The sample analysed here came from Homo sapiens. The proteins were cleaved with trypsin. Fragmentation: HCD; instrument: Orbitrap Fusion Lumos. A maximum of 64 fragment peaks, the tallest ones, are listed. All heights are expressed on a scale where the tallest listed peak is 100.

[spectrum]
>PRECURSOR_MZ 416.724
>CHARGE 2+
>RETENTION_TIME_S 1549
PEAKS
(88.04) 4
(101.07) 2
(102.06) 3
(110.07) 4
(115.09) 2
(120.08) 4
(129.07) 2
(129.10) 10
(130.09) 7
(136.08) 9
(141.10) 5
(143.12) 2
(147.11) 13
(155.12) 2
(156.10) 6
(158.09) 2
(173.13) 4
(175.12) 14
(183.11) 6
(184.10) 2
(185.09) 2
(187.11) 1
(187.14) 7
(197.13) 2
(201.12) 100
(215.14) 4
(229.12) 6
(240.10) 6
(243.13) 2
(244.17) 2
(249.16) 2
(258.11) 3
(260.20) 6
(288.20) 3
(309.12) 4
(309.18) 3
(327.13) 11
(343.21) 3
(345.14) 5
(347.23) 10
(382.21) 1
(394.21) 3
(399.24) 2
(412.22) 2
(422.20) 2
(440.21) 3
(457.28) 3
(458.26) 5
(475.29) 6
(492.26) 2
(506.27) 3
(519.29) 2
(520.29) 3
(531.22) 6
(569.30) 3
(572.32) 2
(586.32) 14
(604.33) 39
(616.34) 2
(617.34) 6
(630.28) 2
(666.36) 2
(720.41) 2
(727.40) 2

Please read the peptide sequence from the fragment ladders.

At charge 2+, a precursor m/z of 416.724 gives a neutral mass of 831.433 Da.

y series | from C-terminus | start H2O + H+ (19.018):
y1 147.11: +128.09 = K
y2 260.20: +113.09 = L/I
y3 347.23: +87.03 = S
y4 475.29: +128.06 = Q
y5 604.33: +129.04 = E
MH+ exceeds the last y ion by 228.11, corresponding to a gap, perhaps D + L/I, or E + V, or M + P

Sequence with mass gaps: [gap 228.11]EQSLK. L stands for leucine or isoleucine, which have the same mass.

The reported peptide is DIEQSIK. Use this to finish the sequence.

228.11 Da is DI, whose residues add up to 228.111.
Its calculated mass is 831.434 Da, and the precursor gives 831.433.

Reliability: 99%
Annotation: {"y(1)": 147.11, "y(2)": 260.20, "y(3)": 347.23, "y(4)": 475.29, "y(5)": 604.33, "b(2)": 229.12, "y(1)-H2O": 129.10, "y(1)-NH3": 130.09, "y(4)-H2O": 457.28, "y(4)-NH3": 458.26, "y(5)-H2O": 586.32, "a(1)": 88.04, "a(2)": 201.12, "int(IE-CO)": 215.14, "int(EQ-H2O)": 240.10, "int(IE)": 243.13, "int(EQ)": 258.11, "int(EQS-H2O)": 327.13, "int(EQS)": 345.14, "Q immonium": 101.07, "E immonium": 102.06}